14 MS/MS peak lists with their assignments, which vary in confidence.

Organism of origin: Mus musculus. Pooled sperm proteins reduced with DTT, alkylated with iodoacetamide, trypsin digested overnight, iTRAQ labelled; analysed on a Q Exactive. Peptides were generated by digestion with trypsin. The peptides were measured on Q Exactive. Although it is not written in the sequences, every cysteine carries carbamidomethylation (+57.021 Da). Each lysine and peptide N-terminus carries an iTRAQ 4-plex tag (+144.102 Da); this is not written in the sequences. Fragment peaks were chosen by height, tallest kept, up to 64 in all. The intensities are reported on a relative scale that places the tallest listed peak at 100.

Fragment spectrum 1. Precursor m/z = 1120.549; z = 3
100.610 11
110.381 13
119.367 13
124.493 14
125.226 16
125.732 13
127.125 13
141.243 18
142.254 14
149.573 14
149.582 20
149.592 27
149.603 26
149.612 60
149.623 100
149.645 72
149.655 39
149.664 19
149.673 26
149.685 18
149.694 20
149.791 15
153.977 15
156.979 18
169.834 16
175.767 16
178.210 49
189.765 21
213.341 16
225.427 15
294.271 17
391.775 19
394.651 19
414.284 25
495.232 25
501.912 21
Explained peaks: no assignments
Candidate: no confident match

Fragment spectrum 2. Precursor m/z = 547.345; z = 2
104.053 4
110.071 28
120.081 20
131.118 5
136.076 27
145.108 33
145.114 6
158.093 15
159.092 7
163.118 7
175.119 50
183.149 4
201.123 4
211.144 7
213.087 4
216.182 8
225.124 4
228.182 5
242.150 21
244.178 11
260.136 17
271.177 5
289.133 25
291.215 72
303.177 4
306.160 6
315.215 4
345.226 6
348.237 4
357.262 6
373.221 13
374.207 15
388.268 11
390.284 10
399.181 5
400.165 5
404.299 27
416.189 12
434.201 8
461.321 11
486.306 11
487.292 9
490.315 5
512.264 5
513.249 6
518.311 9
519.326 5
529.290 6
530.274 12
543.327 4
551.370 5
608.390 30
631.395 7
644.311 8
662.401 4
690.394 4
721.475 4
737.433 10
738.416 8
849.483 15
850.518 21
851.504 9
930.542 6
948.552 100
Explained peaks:
| m/z | ion |
|---|---|
| 291.215 | y1 |
| 145.108 | intact tag |
| 608.390 | y4 |
| 404.299 | y2 |
| 850.518 | y6 |
| 120.081 | imm F |
| 244.178 | b1 |
| 486.306 | b3 |
| 737.433 | y5 |
| 216.182 | a1 |
| 357.262 | b2 |
| 551.370 | y3 |
| 543.327 | b4 |
| 690.394 | b5 |
| 662.401 | a5 |
Candidate: VLEGFIK
Confidence: strong
Could also be: none in contention

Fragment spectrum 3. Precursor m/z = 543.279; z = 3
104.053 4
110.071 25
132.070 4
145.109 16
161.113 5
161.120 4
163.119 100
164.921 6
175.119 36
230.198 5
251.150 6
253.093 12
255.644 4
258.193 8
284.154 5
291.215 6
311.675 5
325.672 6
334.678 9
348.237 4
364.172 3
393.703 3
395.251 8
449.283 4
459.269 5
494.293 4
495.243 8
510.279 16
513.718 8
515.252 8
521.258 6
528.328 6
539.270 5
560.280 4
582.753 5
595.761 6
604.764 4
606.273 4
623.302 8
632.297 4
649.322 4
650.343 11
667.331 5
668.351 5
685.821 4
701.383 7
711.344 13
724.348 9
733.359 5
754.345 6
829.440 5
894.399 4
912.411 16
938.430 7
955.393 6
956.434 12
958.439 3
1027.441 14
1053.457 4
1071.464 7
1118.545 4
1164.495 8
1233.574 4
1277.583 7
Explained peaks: no assignments
Candidate: unidentified

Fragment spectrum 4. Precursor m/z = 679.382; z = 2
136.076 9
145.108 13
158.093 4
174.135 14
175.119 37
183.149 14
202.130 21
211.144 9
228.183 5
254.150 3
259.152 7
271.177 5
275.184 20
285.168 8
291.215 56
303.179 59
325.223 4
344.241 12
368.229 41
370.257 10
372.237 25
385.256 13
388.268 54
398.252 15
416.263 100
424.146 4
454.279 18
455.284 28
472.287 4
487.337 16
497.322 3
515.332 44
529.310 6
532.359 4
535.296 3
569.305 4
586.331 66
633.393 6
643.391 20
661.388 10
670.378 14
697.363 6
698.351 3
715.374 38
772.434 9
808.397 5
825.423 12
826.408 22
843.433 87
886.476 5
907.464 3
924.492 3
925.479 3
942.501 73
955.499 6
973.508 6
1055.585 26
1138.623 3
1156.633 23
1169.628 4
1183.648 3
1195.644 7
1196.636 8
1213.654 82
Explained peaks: no assignments
Candidate: none found

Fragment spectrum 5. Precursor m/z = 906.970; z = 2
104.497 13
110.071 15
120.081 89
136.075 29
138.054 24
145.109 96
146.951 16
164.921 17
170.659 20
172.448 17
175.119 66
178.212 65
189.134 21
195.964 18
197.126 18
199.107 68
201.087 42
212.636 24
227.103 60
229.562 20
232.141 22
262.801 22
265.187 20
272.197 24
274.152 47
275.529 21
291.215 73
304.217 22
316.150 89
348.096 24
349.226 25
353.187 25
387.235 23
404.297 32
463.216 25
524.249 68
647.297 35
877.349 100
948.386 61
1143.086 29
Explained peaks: no assignments
Candidate: none found

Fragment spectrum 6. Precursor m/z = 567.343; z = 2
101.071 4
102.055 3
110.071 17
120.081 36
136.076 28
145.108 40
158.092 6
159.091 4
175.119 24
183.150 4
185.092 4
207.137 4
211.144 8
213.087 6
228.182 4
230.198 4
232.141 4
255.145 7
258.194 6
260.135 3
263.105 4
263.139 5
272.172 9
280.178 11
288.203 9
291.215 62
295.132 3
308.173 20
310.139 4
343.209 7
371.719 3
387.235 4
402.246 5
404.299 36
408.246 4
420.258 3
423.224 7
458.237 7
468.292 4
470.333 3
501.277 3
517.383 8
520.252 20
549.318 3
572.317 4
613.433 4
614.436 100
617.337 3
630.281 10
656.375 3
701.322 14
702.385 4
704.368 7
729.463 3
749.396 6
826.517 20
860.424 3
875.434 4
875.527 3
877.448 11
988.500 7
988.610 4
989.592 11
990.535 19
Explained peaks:
| m/z | ion |
|---|---|
| 614.436 | y4 |
| 291.215 | y1 |
| 145.108 | intact tag |
| 404.299 | y2 |
| 136.076 | imm Y |
| 826.517 | y6 |
| 520.252 | b3 |
| 308.173 | b1 |
| 280.178 | a1 |
| 211.144 | PL internal |
| 517.383 | y3 |
| 423.224 | PDPL internal |
| 213.087 | PD internal |
| 183.150 | PL-CO internal |
| 185.092 | PD-CO internal |
| 310.139 | PDP internal |
| 729.463 | y5 |
Candidate: YPDPLIK
Confidence: strong
Could also be: none in contention

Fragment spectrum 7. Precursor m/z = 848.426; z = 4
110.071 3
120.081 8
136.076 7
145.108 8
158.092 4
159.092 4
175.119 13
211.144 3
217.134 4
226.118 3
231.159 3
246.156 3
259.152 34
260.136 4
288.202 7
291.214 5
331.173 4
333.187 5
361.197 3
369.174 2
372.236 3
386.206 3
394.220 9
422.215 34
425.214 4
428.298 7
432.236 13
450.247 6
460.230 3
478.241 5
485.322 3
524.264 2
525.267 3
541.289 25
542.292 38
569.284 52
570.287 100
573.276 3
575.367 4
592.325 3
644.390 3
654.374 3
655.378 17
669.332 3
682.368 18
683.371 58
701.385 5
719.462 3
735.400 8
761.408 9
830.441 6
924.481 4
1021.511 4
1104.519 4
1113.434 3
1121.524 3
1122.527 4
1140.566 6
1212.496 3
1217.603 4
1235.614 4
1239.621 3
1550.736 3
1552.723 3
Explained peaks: no assignments
Candidate: no peptide assigned

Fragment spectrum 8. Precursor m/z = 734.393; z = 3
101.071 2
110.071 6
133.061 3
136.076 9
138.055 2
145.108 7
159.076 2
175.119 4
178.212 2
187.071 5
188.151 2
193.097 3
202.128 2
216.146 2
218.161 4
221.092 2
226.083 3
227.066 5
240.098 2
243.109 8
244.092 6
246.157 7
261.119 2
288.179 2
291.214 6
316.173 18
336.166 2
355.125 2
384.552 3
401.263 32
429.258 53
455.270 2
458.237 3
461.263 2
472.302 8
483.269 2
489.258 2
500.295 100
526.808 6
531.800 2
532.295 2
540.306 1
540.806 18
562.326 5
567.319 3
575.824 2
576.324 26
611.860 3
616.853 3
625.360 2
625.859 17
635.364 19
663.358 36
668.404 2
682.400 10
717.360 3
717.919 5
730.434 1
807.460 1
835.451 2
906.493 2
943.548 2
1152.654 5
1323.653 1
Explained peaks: no assignments
Candidate: not identified

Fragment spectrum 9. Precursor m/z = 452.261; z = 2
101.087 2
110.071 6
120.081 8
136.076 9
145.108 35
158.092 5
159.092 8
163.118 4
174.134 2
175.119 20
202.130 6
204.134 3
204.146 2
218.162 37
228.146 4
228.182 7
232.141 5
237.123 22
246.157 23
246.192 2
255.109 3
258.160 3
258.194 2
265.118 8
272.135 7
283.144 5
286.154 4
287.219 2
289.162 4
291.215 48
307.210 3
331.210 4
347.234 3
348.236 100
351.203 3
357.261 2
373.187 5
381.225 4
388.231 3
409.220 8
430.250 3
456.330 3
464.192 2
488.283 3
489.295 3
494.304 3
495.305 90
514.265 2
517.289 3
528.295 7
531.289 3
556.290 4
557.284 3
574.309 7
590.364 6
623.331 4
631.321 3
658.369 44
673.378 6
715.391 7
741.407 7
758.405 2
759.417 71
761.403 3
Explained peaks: no assignments
Candidate: no peptide assigned

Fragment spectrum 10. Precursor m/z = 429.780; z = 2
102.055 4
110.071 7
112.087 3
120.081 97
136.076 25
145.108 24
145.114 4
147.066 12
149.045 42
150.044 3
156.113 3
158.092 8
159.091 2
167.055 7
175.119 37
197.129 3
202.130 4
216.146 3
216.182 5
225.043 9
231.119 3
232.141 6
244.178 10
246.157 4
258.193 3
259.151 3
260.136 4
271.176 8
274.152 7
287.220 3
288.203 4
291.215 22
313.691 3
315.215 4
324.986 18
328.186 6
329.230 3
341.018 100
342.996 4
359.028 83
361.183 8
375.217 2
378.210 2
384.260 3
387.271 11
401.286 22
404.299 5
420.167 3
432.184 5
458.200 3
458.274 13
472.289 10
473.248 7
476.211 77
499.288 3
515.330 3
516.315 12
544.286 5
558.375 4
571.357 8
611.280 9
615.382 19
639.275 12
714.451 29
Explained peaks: no assignments
Candidate: no confident match

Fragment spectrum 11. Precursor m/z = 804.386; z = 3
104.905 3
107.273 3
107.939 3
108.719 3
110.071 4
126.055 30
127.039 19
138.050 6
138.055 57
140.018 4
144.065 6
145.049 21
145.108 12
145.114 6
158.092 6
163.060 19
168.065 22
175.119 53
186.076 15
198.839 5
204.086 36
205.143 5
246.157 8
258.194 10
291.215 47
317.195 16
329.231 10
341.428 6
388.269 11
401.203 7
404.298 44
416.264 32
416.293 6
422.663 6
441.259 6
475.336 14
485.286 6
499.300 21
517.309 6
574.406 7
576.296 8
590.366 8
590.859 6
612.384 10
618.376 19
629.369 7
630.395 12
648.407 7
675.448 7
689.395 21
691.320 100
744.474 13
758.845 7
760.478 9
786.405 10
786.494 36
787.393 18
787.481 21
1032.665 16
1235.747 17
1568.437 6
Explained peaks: no assignments
Candidate: unassigned

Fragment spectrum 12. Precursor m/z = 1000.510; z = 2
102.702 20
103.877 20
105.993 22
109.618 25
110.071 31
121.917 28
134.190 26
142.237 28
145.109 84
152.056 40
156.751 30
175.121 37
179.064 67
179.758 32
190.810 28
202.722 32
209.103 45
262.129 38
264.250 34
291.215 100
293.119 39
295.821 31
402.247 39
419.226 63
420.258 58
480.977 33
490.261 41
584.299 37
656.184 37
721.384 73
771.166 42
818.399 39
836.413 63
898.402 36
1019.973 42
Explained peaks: no assignments
Candidate: no peptide assigned

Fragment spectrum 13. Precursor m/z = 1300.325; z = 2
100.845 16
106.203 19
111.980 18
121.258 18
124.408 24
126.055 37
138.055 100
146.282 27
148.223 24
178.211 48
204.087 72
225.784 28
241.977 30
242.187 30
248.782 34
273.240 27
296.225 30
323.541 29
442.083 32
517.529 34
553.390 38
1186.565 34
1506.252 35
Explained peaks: no assignments
Candidate: no confident match

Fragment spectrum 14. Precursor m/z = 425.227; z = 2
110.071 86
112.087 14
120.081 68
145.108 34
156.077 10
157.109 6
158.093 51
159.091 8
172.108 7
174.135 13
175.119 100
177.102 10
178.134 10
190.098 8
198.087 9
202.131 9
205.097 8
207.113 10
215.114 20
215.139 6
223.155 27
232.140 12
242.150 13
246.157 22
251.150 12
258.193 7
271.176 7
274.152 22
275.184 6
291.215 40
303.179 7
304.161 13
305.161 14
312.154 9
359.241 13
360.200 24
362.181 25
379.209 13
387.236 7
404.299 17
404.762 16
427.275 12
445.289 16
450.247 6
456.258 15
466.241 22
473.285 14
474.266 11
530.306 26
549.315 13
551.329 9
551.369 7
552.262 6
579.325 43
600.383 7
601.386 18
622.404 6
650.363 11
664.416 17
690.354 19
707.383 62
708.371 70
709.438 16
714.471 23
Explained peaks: no assignments
Candidate: unknown